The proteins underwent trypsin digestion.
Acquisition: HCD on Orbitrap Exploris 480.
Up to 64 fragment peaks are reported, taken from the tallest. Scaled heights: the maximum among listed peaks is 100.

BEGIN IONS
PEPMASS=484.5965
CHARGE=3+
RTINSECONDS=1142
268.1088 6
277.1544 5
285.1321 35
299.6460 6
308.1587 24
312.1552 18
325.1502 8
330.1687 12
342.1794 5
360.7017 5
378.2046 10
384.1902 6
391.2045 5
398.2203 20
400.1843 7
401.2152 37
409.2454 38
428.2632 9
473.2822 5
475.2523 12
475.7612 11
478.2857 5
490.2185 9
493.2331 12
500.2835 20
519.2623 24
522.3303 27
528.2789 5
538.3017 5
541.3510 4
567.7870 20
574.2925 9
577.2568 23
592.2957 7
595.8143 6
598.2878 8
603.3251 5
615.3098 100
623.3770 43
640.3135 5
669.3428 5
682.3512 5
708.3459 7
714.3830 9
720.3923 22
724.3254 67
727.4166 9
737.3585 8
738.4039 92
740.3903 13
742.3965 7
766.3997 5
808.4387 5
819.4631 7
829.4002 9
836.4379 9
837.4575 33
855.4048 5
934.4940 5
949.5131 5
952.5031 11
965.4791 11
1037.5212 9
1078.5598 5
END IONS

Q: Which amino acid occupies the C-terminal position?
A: Lysine [K].

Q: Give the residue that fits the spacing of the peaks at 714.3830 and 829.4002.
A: The gap amounts to 115.0172; the matching residue is aspartate (D) at residue mass 115.0269.

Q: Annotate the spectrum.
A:
  409.2454 y3 +YVK
  522.3303 y4 +L
  623.3770 y5 +T
  738.4039 y6 +D
  952.5031 y8 +DV
  401.2152 b4
  500.2835 b5 +V
  615.3098 b6 +D
  308.1587 b6(2+)
  714.3830 b7 +V
  829.4002 b8 +D
  720.3923 y6-H2O
  360.7017 y6-H2O(2+)
  819.4631 y7-H2O
  934.4940 y8-H2O
  384.1902 b4-NH3
  598.2878 b6-NH3
  299.6460 b6-NH3(2+)
  277.1544 internal LY
  312.1552 internal DTL-H2O
  330.1687 internal DTL
  378.2046 internal TLY
  400.1843 internal GQVD
  493.2331 internal DTLY

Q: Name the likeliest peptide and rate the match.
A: SKGQVDVDTLYVK
Match confidence: confident